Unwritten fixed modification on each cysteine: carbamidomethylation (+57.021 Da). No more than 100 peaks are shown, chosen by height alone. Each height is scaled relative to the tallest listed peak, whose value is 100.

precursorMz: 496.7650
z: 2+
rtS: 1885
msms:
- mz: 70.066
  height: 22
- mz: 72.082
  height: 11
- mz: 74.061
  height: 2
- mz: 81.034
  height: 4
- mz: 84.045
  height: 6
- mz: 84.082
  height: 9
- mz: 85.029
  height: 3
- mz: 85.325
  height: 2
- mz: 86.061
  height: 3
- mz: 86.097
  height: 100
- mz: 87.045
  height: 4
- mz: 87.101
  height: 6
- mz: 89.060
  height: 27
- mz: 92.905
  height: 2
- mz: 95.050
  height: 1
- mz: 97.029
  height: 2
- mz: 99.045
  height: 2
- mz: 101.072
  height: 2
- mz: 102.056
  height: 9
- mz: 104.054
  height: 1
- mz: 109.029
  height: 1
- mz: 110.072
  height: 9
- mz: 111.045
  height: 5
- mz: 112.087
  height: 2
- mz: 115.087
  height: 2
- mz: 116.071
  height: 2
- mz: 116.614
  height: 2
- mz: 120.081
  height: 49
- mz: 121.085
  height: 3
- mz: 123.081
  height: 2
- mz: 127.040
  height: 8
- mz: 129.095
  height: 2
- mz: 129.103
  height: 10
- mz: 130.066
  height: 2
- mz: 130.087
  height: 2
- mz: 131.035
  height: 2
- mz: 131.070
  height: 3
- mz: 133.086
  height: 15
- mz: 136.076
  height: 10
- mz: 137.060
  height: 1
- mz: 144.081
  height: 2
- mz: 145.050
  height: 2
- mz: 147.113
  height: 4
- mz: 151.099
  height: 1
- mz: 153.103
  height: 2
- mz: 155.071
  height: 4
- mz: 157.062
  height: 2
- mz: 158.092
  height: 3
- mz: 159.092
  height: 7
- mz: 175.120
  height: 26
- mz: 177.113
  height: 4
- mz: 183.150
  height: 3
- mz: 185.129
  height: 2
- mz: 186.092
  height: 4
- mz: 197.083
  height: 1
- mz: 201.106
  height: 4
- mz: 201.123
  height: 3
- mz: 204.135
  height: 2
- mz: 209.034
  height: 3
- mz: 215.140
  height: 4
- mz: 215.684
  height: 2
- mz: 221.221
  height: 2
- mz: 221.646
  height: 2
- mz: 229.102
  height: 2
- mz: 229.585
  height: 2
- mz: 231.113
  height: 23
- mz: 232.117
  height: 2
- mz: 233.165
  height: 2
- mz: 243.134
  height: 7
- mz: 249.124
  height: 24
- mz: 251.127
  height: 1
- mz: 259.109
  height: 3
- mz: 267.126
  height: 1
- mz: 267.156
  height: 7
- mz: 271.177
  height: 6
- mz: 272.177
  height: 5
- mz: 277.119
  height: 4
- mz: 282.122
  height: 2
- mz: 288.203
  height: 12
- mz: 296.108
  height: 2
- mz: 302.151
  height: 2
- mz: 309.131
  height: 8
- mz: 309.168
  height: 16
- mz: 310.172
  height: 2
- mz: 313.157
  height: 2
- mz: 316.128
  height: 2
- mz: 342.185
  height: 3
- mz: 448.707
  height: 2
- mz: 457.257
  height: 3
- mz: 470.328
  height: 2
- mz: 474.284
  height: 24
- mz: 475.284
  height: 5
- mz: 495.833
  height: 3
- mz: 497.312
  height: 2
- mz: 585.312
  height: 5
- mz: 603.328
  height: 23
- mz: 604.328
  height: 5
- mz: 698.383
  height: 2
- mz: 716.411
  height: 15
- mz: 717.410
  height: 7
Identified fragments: 84.045 imm E-H2O | 86.097 imm L/I | 87.101 imm L/I 13C | 102.056 a1 | 112.087 imm R-NH3 | 120.081 imm F | 121.085 imm F 13C | 158.092 y1-NH3 | 159.092 imm W | 175.120 y1 | 215.140 internal-LE-CO | 243.134 internal-LE | 249.124 a2 | 259.109 b2-H2O | 271.177 y2-NH3 | 277.119 b2 | 288.203 y2 | 316.128 internal-EW | 457.257 y3-NH3 | 474.284 y3 | 475.284 y3 13C | 585.312 y4-H2O | 603.328 y4 | 604.328 y4 13C | 716.411 y5 | 717.410 y5 13C
Best match: EFLEWIR
Assignment confidence: very high, 99%
Modified residues: none; Monoisotopic mass: 991.5127 Da; Mass error: +2.7 ppm; Explained intensity: 53%; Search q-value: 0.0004; Protein match: Putative Molybdate ABC transporter, periplasmic binding protein (NITMOv2_1526, A0A0K2GAG1); Residues: 262-268; Organism: Nitrospira moscoviensis; Neutral mass: 991.515 Da

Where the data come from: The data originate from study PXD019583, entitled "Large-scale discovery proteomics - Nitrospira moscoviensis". Source species: Nitrospira moscoviensis. Sample conditions: strain: M-1; genome: NZ_CP011801.1; material: cells; medium: NOB mineral salts medium with nitrite; setting: membrane bioreactor, steady state; extract: membrane protein fraction (DDM solubilised). The protein sample was treated with trypsin for digestion. The experiment used Q Exactive as its mass spectrometer.